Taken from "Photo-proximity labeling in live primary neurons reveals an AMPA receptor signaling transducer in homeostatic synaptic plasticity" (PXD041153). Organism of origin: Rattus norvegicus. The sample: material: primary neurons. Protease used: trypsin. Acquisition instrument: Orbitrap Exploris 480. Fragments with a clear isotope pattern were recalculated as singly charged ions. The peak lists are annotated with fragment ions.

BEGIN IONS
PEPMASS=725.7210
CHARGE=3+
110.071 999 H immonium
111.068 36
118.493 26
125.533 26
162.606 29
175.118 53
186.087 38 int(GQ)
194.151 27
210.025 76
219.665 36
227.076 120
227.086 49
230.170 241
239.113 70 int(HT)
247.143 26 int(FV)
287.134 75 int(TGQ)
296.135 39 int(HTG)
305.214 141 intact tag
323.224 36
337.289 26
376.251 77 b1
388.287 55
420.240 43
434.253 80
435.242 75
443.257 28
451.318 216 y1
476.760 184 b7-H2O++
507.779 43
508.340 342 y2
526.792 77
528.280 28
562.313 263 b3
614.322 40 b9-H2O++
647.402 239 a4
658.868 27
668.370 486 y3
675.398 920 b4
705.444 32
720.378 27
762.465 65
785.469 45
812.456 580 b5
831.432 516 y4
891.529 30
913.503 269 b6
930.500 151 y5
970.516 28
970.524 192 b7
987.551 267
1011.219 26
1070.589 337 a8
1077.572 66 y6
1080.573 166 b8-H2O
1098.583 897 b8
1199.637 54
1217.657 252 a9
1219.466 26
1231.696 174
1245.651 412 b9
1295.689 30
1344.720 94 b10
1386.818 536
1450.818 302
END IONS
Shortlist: {"(tmtpro)-AEGIHTGQFVYC(cam)GK(tmtpro)": 0.99}
Mods: a TMTpro tag on the N-terminus, carbamidomethylation on C12 and a TMTpro tag on K14
Error: -1.3 ppm
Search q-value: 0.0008
Measured neutral mass: 2174.141 Da
Order not shown by the fragments: E2-G3